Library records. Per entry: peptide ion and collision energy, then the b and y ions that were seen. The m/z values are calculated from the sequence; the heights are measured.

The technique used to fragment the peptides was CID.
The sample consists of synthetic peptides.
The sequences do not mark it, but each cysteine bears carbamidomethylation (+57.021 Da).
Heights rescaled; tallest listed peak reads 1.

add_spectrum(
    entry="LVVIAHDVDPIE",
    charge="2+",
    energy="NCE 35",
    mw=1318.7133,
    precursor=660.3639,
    peaks=[(213.1598, 0.05, "b_2"), (261.1445, 0.06, "y_2"), (312.2282, 0.05, "b_3"), (358.1973, 0.53, "y_3"), (424.2554, 0.01, "b_8++"), (425.3122, 0.03, "b_4"), (473.2242, 0.27, "y_4"), (481.7689, 0.07, "b_9++"), (496.3493, 0.02, "b_5"), (530.2953, 1.00, "b_10++"), (554.2877, 0.10, "y_10++"), (572.2926, 0.04, "y_5"), (586.8373, 0.61, "b_11++"), (603.8219, 0.07, "y_11++"), (633.4083, 0.11, "b_6"), (687.3196, 0.01, "y_6"), (748.4352, 0.02, "b_7"), (824.3785, 0.03, "y_7"), (847.5036, 0.33, "b_8"), (895.4156, 0.06, "y_8"), (962.5306, 0.99, "b_9"), (1008.4996, 0.07, "y_9"), (1059.5834, 0.14, "b_10"), (1107.5681, 0.09, "y_10"), (1172.6674, 0.23, "b_11"), (1206.6365, 0.01, "y_11")]
)

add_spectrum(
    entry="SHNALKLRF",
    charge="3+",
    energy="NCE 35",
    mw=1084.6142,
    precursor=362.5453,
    peaks=[(113.0527, 0.01, "b_2++"), (166.0863, 0.03, "y_1"), (170.0742, 0.01, "b_3++"), (218.1394, 0.03, "y_3++"), (225.0982, 0.34, "b_2"), (262.1348, 0.01, "b_5++"), (282.1868, 0.12, "y_4++"), (322.1874, 0.10, "y_2"), (326.1823, 0.01, "b_6++"), (338.7289, 0.11, "y_5++"), (339.1411, 0.11, "b_3"), (374.2474, 0.08, "y_6++"), (382.7243, 0.03, "b_7++"), (410.1783, 0.36, "b_4"), (431.2689, 1.00, "y_7++"), (435.2714, 0.84, "y_3"), (460.7749, 0.05, "b_8++"), (499.7983, 0.36, "y_8++"), (523.2623, 0.23, "b_5"), (563.3664, 0.36, "y_4"), (651.3573, 0.01, "b_6"), (676.4504, 0.04, "y_5"), (747.4875, 0.01, "y_6"), (764.4413, 0.01, "b_7"), (861.5305, 0.01, "y_7")]
)

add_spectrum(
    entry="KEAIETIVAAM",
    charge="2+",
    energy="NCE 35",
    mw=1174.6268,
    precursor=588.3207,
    peaks=[(221.0954, 0.16, "y_2"), (258.1448, 0.01, "b_2"), (292.1326, 0.09, "y_3"), (329.1819, 0.02, "b_3"), (391.2010, 0.15, "y_4"), (393.2238, 0.01, "b_7++"), (442.2660, 0.19, "b_4"), (478.2766, 0.24, "b_9++"), (513.7951, 1.00, "b_10++"), (571.3086, 0.13, "b_5"), (605.3327, 0.04, "y_6"), (672.3563, 0.03, "b_6"), (734.3753, 0.07, "y_7"), (785.4404, 0.21, "b_7"), (847.4594, 0.01, "y_8"), (884.5088, 0.29, "b_8"), (918.4965, 0.01, "y_9"), (955.5459, 0.37, "b_9"), (1026.5830, 0.40, "b_10"), (1047.5391, 0.01, "y_10")]
)

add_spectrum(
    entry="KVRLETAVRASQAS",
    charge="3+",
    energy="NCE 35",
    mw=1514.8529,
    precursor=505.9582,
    peaks=[(177.0870, 0.03, "y_2"), (228.1707, 0.01, "b_2"), (249.1815, 0.01, "b_4++"), (305.1456, 0.01, "y_3"), (310.1616, 0.01, "y_6++"), (313.7029, 0.02, "b_5++"), (364.2267, 0.02, "b_6++"), (384.2718, 0.01, "b_3"), (392.1776, 0.01, "y_4"), (395.2143, 0.01, "y_8++"), (399.7452, 0.05, "b_7++"), (445.7382, 0.01, "y_9++"), (449.2794, 0.04, "b_8++"), (497.3558, 0.02, "b_4"), (510.2594, 0.01, "y_10++"), (527.3300, 0.06, "b_9++"), (562.8486, 0.04, "b_10++"), (606.3646, 0.05, "b_11++"), (619.3158, 0.03, "y_6"), (626.3984, 0.02, "b_5"), (644.8521, 0.03, "y_12++"), (670.3939, 1.00, "b_12++"), (694.3862, 0.11, "y_13++"), (705.9124, 0.78, "b_13++"), (718.3842, 0.04, "y_7"), (727.4461, 0.01, "b_6"), (789.4213, 0.01, "y_8"), (798.4832, 0.01, "b_7"), (890.4690, 0.01, "y_9"), (897.5516, 0.01, "b_8"), (1019.5116, 0.01, "y_10"), (1132.5957, 0.01, "y_11")]
)

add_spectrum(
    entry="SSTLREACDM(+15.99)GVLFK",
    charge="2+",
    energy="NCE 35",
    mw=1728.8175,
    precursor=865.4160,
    peaks=[(276.1190, 0.03, "b_3"), (294.1812, 0.14, "y_2"), (373.1956, 0.02, "b_7++"), (389.2031, 0.02, "b_4"), (407.2653, 0.19, "y_3"), (413.2124, 0.03, "y_7++"), (453.2109, 0.02, "b_8++"), (493.2277, 0.04, "y_8++"), (506.3337, 0.07, "y_4"), (510.7244, 0.01, "b_9++"), (528.7463, 0.02, "y_9++"), (545.3042, 0.08, "b_5"), (563.3552, 0.08, "y_5"), (584.2421, 0.03, "b_10++"), (593.2676, 0.05, "y_10++"), (612.7528, 0.06, "b_11++"), (662.2870, 0.14, "b_12++"), (671.3181, 0.01, "y_11++"), (674.3468, 0.10, "b_6"), (710.3906, 0.59, "y_6"), (718.8290, 0.08, "b_13++"), (745.3839, 0.16, "b_7"), (778.3840, 0.08, "y_13++"), (792.3633, 0.10, "b_14++"), (825.4175, 0.20, "y_7"), (905.4146, 0.10, "b_8"), (985.4482, 0.06, "y_8"), (1020.4415, 1.00, "b_9"), (1056.4852, 0.06, "y_9"), (1167.4769, 0.09, "b_10"), (1185.5278, 0.06, "y_10"), (1224.4983, 0.04, "b_11"), (1323.5668, 0.24, "b_12"), (1341.6290, 0.01, "y_11"), (1436.6509, 0.29, "b_13"), (1454.7130, 0.01, "y_12"), (1555.7607, 0.03, "y_13"), (1583.7192, 0.13, "b_14")]
)

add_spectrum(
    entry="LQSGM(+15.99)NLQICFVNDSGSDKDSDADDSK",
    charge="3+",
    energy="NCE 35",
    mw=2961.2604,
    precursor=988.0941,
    peaks=[(329.1819, 0.01, "b_3"), (349.1718, 0.02, "y_3"), (369.1510, 0.01, "y_7++"), (426.6645, 0.01, "y_8++"), (464.1987, 0.02, "y_4"), (490.7120, 0.01, "y_9++"), (533.2388, 0.01, "b_5"), (535.2358, 0.06, "y_5"), (548.2255, 0.01, "y_10++"), (620.2522, 0.01, "y_12++"), (647.2817, 0.02, "b_6"), (650.2628, 0.01, "y_6"), (663.7682, 0.10, "y_13++"), (721.2817, 0.04, "y_14++"), (737.2948, 0.06, "y_7"), (760.3658, 0.06, "b_7"), (778.3032, 0.10, "y_15++"), (827.8373, 0.08, "y_16++"), (852.3218, 0.04, "y_8"), (888.4244, 0.05, "b_8"), (901.3716, 0.15, "y_17++"), (980.4167, 0.01, "y_9"), (981.3869, 0.01, "y_18++"), (1001.5084, 0.01, "b_9"), (1037.9290, 0.24, "y_19++"), (1095.4436, 0.02, "y_10"), (1101.9583, 0.23, "y_20++"), (1158.5002, 0.08, "y_21++"), (1161.5391, 0.02, "b_10"), (1182.4757, 0.02, "y_11"), (1214.5232, 0.06, "b_22++"), (1215.5217, 0.14, "y_22++"), (1239.4972, 0.02, "y_12"), (1250.0417, 0.01, "b_23++"), (1289.0394, 0.06, "y_23++"), (1307.5552, 0.02, "b_24++"), (1308.6075, 0.05, "b_11"), (1317.5502, 0.21, "y_24++"), (1326.5292, 0.05, "y_13"), (1361.0662, 1.00, "y_25++"), (1365.0687, 0.12, "b_25++"), (1407.6759, 0.02, "b_12"), (1408.5847, 0.02, "b_26++"), (1441.5562, 0.02, "y_14"), (1521.7189, 0.02, "b_13"), (1555.5990, 0.01, "y_15"), (1636.7458, 0.03, "b_14"), (1654.6675, 0.01, "y_16"), (1723.7778, 0.01, "b_15"), (1780.7993, 0.01, "b_16"), (1801.7358, 0.01, "y_17"), (1867.8313, 0.01, "b_17"), (1961.7665, 0.01, "y_18"), (1982.8583, 0.01, "b_18")]
)

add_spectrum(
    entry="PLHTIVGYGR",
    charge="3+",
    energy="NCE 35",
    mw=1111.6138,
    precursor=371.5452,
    peaks=[(116.5738, 0.01, "y_2++"), (175.1190, 0.01, "y_1"), (198.1055, 0.03, "y_3++"), (211.1441, 0.01, "b_2"), (225.1290, 0.03, "b_4++"), (226.6162, 0.07, "y_4++"), (232.1404, 0.12, "y_2"), (276.1505, 0.34, "y_5++"), (281.6710, 0.41, "b_5++"), (331.2052, 0.42, "b_6++"), (332.6925, 0.03, "y_6++"), (348.2030, 0.05, "b_3"), (359.7159, 0.06, "b_7++"), (383.2163, 0.01, "y_7++"), (395.2037, 0.16, "y_3"), (441.2476, 0.01, "b_8++"), (449.2507, 0.13, "b_4"), (451.7458, 0.02, "y_8++"), (452.2252, 1.00, "y_4"), (508.2878, 0.02, "y_9++"), (551.2936, 0.80, "y_5"), (562.3348, 0.26, "b_5"), (661.4032, 0.03, "b_6"), (664.3777, 0.01, "y_6"), (718.4246, 0.01, "b_7"), (765.4254, 0.01, "y_7")]
)

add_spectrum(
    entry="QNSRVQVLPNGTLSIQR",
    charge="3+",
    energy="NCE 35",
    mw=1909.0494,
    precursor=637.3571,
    peaks=[(175.1190, 0.01, "y_1"), (208.6344, 0.01, "y_3++"), (243.1088, 0.01, "b_2"), (252.1505, 0.01, "y_4++"), (293.1588, 0.01, "b_5++"), (303.1775, 0.02, "y_2"), (308.6925, 0.01, "y_5++"), (330.1408, 0.01, "b_3"), (357.1881, 0.04, "b_6++"), (359.2163, 0.01, "y_6++"), (406.7223, 0.22, "b_7++"), (416.2616, 0.03, "y_3"), (444.7485, 0.01, "y_8++"), (463.2643, 0.35, "b_8++"), (486.2419, 0.02, "b_4"), (493.2749, 1.00, "y_9++"), (503.2936, 0.14, "y_4"), (511.7907, 0.03, "b_9++"), (549.8170, 0.09, "y_10++"), (568.8122, 0.03, "b_10++"), (585.3104, 0.03, "b_5"), (597.3229, 0.03, "b_11++"), (599.3511, 0.05, "y_11++"), (616.3777, 0.12, "y_5"), (647.8467, 0.02, "b_12++"), (663.3804, 0.01, "y_12++"), (704.3888, 0.08, "b_13++"), (712.9146, 0.01, "y_13++"), (713.3689, 0.03, "b_6"), (717.4254, 0.04, "y_6"), (747.9048, 0.02, "b_14++"), (774.4468, 0.06, "y_7"), (804.4468, 0.20, "b_15++"), (812.4373, 0.11, "b_7"), (834.4812, 0.05, "y_15++"), (868.4761, 0.03, "b_16++"), (888.4897, 0.05, "y_8"), (891.5027, 0.01, "y_16++"), (925.5214, 0.43, "b_8"), (985.5425, 0.65, "y_9"), (1022.5742, 0.01, "b_9"), (1098.6266, 0.04, "y_10"), (1193.6385, 0.01, "b_11"), (1197.6949, 0.01, "y_11"), (1294.6863, 0.01, "b_12")]
)

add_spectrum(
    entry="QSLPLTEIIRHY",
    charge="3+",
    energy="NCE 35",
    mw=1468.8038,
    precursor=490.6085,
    peaks=[(182.0812, 0.05, "y_1"), (216.0979, 0.01, "b_2"), (238.1242, 0.01, "y_3++"), (294.6663, 0.06, "y_4++"), (319.1401, 0.03, "y_2"), (329.1819, 0.02, "b_3"), (351.2083, 0.09, "y_5++"), (415.7296, 0.06, "y_6++"), (466.2534, 0.24, "y_7++"), (475.2412, 0.05, "y_3"), (522.7955, 0.11, "y_8++"), (539.3188, 0.01, "b_5"), (571.3218, 1.00, "y_9++"), (576.3428, 0.01, "b_10++"), (588.3253, 0.13, "y_4"), (627.8639, 0.11, "y_10++"), (640.3665, 0.01, "b_6"), (671.3799, 0.05, "y_11++"), (701.4093, 0.05, "y_5"), (769.4091, 0.01, "b_7"), (830.4519, 0.02, "y_6"), (882.4931, 0.01, "b_8"), (931.4996, 0.01, "y_7"), (995.5771, 0.01, "b_9"), (1044.5836, 0.01, "y_8")]
)

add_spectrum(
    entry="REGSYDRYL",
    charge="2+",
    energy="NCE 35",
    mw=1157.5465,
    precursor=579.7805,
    peaks=[(286.1510, 0.06, "b_2"), (295.1652, 0.07, "y_2"), (297.1375, 0.01, "b_5++"), (343.1725, 0.02, "b_3"), (365.1819, 0.01, "y_5++"), (430.2045, 0.11, "b_4"), (432.7016, 0.75, "b_7++"), (437.2087, 0.01, "y_7++"), (451.2664, 0.95, "y_3"), (501.7300, 0.01, "y_8++"), (514.2332, 0.41, "b_8++"), (566.2933, 0.03, "y_4"), (593.2678, 0.09, "b_5"), (708.2947, 1.00, "b_6"), (729.3566, 0.02, "y_5"), (816.3887, 0.02, "y_6"), (864.3959, 0.01, "b_7"), (873.4101, 0.20, "y_7"), (1002.4527, 0.15, "y_8"), (1027.4592, 0.01, "b_8")]
)

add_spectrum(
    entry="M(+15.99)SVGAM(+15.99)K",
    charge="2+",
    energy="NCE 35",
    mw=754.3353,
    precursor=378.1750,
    peaks=[(147.1128, 0.12, "y_1"), (235.0747, 0.45, "b_2"), (261.1412, 0.06, "y_5++"), (294.1482, 0.08, "y_2"), (304.6573, 0.04, "y_6++"), (334.1431, 0.45, "b_3"), (365.1853, 0.09, "y_3"), (391.1646, 0.02, "b_4"), (422.2068, 1.00, "y_4"), (462.2017, 0.02, "b_5"), (521.2752, 0.55, "y_5"), (608.3073, 0.30, "y_6"), (609.2371, 0.12, "b_6")]
)

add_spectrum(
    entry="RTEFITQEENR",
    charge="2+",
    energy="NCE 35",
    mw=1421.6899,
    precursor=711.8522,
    peaks=[(258.1561, 0.04, "b_2"), (289.1619, 0.64, "y_2"), (324.1792, 0.02, "b_5++"), (338.1565, 0.01, "y_5++"), (374.7030, 0.01, "b_6++"), (387.1987, 0.27, "b_3"), (418.2045, 0.30, "y_3"), (445.2223, 0.01, "y_7++"), (503.2536, 0.02, "b_8++"), (534.2671, 0.13, "b_4"), (547.2471, 0.07, "y_4"), (583.2778, 0.01, "y_9++"), (647.3511, 0.37, "b_5"), (675.3057, 0.06, "y_5"), (748.3988, 0.15, "b_6"), (776.3533, 0.23, "y_6"), (876.4574, 0.23, "b_7"), (889.4374, 0.15, "y_7"), (1005.5000, 0.58, "b_8"), (1036.5059, 0.53, "y_8"), (1134.5426, 1.00, "b_9"), (1165.5483, 0.16, "y_9"), (1248.5854, 0.31, "b_10"), (1266.5961, 0.39, "y_10")]
)